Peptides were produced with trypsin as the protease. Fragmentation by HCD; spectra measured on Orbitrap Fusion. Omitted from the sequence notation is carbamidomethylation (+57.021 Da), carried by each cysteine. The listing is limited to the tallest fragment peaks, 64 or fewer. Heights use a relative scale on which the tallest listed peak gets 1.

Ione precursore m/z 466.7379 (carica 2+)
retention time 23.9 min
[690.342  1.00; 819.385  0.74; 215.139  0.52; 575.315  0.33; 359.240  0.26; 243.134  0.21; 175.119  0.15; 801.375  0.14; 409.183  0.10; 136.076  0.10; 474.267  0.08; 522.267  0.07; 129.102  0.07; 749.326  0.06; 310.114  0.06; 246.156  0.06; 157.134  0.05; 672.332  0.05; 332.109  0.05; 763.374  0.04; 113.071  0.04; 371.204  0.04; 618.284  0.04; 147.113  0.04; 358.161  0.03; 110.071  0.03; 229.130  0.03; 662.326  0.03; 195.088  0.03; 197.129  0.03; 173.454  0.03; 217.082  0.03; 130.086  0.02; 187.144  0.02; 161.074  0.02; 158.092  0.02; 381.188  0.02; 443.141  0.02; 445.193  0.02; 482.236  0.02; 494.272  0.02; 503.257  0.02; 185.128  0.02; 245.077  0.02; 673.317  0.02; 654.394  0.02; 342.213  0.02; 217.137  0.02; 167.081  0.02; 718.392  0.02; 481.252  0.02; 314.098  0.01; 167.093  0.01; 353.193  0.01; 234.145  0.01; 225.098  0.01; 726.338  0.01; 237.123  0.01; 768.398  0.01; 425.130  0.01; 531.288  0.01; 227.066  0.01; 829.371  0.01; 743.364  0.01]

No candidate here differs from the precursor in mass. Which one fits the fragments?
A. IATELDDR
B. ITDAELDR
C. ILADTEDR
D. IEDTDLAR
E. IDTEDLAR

D, peptide IEDTDLAR. Per candidate, the matched b and y ions number 3 for A, 3 for B, 2 for C, 9 for D and 5 for E.

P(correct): 99%
Annotation:
157.13 → internal-LA-CO
158.09 → y1-NH3
175.12 → y1
185.13 → internal-LA
215.14 → a2
217.08 → internal-DT
227.07 → internal-ED-H2O
229.13 → y2-NH3
243.13 → b2
245.08 → internal-ED
246.16 → y2
314.10 → internal-DTD-H2O
332.11 → internal-DTD
342.21 → y3-NH3
358.16 → b3
359.24 → y3
445.19 → internal-DTDL
474.27 → y4
575.32 → y5
672.33 → y6-H2O
673.32 → y6-NH3
690.34 → y6
801.38 → y7-H2O
819.39 → y7